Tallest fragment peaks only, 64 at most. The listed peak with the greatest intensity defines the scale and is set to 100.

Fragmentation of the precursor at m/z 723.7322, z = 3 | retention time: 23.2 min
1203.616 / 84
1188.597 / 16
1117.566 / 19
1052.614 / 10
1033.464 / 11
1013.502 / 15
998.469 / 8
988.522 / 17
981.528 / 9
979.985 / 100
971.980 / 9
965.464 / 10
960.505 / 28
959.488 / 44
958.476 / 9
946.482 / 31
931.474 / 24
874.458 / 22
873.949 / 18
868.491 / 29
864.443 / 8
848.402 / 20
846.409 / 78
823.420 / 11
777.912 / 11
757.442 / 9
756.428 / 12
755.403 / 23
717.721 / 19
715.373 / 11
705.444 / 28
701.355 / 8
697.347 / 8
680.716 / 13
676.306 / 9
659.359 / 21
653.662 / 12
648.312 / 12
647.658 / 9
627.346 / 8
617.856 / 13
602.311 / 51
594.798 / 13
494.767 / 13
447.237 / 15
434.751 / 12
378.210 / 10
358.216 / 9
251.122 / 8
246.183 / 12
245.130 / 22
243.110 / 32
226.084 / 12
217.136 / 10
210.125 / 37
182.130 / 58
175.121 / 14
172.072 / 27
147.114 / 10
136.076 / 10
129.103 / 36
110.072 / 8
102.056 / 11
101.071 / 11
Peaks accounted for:
175.12,y(1)+
988.52,y(9)+
494.77,y(9)++
1117.57,y(10)+
1188.60,y(11)+
594.80,y(11)++
680.72,y(18)+++
627.35,b(5)+
755.40,b(6)+
378.21,b(6)++
868.49,b(7)+
434.75,b(7)++
1052.61,b(9)+
102.06,a(1)+
717.72,p-H2O+++
101.07,imm Q
Best candidate: EREIVQLLAEGNSNKEIAR (confidence 0.90)
Elemental formula: C91H157N29O32
Mass error: +9.1 ppm
Backbone bonds with an ion: 8 of 18
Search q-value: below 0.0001
Neutral mass: 2168.175 Da
Order taken from the database: R2-V5, G11-A18
Probable co-eluting peptide: NGAPFIGLNDSGGAR (2+), giving b(2)+ 172.07, b(3)+ 243.11, y(5)+ 447.24, y(7)+ 676.31, y(9)+ 846.41, y(10)+ 959.49, y(12)+ 1203.62

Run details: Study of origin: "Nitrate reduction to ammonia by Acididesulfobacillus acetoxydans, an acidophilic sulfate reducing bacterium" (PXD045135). organism=Acididesulfobacillus acetoxydans. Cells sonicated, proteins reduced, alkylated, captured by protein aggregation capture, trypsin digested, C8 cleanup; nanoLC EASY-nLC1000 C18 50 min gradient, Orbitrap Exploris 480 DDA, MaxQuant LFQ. Conditions of this sample: strain: DSM 29876; material: cells; medium: anoxic basal medium with glycerol and yeast extract; time: mid-exponential phase; treatment: nitrate as electron acceptor (20 mM nitrate). Digestion was done with trypsin. The spectra come from Orbitrap Exploris 480, and fragmentation was by HCD.